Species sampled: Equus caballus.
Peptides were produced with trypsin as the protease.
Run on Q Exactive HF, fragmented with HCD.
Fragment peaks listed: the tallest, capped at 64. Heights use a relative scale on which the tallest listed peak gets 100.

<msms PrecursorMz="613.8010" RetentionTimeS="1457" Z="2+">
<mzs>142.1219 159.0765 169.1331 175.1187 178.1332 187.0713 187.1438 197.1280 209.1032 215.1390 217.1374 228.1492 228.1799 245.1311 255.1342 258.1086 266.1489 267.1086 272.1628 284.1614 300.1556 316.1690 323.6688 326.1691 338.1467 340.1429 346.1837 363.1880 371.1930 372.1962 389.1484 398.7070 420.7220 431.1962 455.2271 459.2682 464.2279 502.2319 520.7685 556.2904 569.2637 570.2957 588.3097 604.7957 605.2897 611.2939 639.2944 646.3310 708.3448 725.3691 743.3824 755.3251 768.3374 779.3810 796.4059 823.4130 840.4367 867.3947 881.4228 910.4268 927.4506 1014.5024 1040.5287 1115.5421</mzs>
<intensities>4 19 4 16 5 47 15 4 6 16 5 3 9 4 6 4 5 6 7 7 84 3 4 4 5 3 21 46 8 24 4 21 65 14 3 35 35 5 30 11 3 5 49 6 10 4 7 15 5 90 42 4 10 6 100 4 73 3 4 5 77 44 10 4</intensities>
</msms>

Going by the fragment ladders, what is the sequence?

Precursor m/z 613.8010 at 2+ works out to 1225.587 Da neutral mass.

y-ion ladder, read starting at the C-terminus, from H2O plus a proton (19.018):
y1 175.1187: +156.1009 = R
y3 346.1837: +171.0650 = a gap (could be G + N, in either order)
y4 459.2682: +113.0845 = L/I
y5 588.3097: +129.0415 = E
y6 725.3691: +137.0594 = H
y7 796.4059: +71.0368 = A
y8 927.4506: +131.0447 = M
y9 1040.5287: +113.0781 = L/I
From the last y ion up to MH+: 186.07 = a gap (could be W, or A + D, or E + G, in either order)

We read the b series from the N-terminus, starting from a proton (1.007):
b? 187.0713: +186.0640 = a gap (could be W, or A + D, or E + G, in either order)
b? 300.1556: +113.0843 = L/I
b? 431.1962: +131.0406 = M
b? 502.2319: +71.0357 = A
b? 639.2944: +137.0625 = H
b? 768.3374: +129.0430 = E
b? 881.4228: +113.0854 = L/I
From the last b ion up to MH+ less water: 327.16 = an unread stretch

Partial sequence: [gap 186.0640]LMAHEL[gap 171.0650]R. L = Leu or Ile.

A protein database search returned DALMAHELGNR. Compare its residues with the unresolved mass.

The gap of 186.0640 is DA, calculated 186.064.
The gap of 171.0650 is GN, calculated 171.064.
Whole peptide: calculated 1225.587 Da, measured 1225.587.

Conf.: almost certain, 99%
Peaks accounted for: 159.0765 [a_2]; 175.1187 [y_1]; 187.0713 [b_2]; 209.1032 [int. AH]; 217.1374 [int. LM-CO]; 245.1311 [int. LM]; 267.1086 [int. HE]; 272.1628 [a_3]; 300.1556 [b_3]; 316.1690 [int. ALM]; 338.1467 [int. AHE]; 340.1429 [int. MAH]; 346.1837 [y_3]; 363.1880 [y_6 2+]; 398.7070 [y_7 2+]; 431.1962 [b_4]; 459.2682 [y_4]; 464.2279 [y_8 2+]; 502.2319 [b_5]; 520.7685 [y_9 2+]; 556.2904 [y_10 2+]; 570.2957 [y_5-H2O]; 588.3097 [y_5]; 604.7957 [p-H2O 2+]; 605.2897 [p-NH3 2+]; 611.2939 [a_6]; 639.2944 [b_6]; 708.3448 [y_6-NH3]; 725.3691 [y_6]; 768.3374 [b_7]; 779.3810 [y_7-NH3]; 796.4059 [y_7]; 881.4228 [b_8]; 910.4268 [y_8-NH3]; 927.4506 [y_8]; 1040.5287 [y_9]